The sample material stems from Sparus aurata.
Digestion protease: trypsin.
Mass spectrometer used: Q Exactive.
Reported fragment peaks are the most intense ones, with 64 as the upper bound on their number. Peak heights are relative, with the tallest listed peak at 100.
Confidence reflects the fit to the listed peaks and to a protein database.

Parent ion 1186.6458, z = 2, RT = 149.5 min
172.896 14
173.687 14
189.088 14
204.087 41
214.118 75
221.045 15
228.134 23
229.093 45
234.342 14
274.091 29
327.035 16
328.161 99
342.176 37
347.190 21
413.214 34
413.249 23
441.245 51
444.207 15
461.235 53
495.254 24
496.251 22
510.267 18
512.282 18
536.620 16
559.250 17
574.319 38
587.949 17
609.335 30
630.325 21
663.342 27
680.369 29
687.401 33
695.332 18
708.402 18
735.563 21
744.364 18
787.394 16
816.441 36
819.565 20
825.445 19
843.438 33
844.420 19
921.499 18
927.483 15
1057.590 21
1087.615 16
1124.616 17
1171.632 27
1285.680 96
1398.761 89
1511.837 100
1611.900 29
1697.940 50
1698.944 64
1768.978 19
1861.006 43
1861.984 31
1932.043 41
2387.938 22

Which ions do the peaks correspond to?
347.19 is y(3); 461.24 is y(4); 574.32 is y(5); 687.40 is y(6); 816.44 is y(7); 1057.59 is y(9); 1171.63 is y(10); 1285.68 is y(11); 1398.76 is y(12); 1511.84 is y(13); 1697.94 is y(15); 1861.01 is y(16); 1932.04 is y(17); 214.12 is b(2); 328.16 is b(3); 441.25 is b(4); 512.28 is b(5); 1087.62 is b(10); 444.21 is y(4)-NH3; 927.48 is y(8)-NH3; 495.25 is b(5)-NH3; 744.36 is b(7)-H2O; 843.44 is b(8)-H2O; 844.42 is b(8)-NH3; 413.25 is a(4); 228.13 is internal-NI; 229.09 is internal-NN; 342.18 is internal-NNI; 413.21 is internal-NNIA; 1698.94 is y(15) isotope

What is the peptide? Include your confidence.
VNNIAYSVLINNLQELLNAEK
Certainty: 99%

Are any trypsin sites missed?
Missed cleavages: none.

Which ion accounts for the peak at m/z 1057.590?
At m/z 1057.590: y(9), corresponding to the last 9 residues (LQELLNAEK), charge 1+.

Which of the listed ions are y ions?
y3, y4, y5, y6, y7, y9, y10, y11, y12, y13, y15, y16 and y17.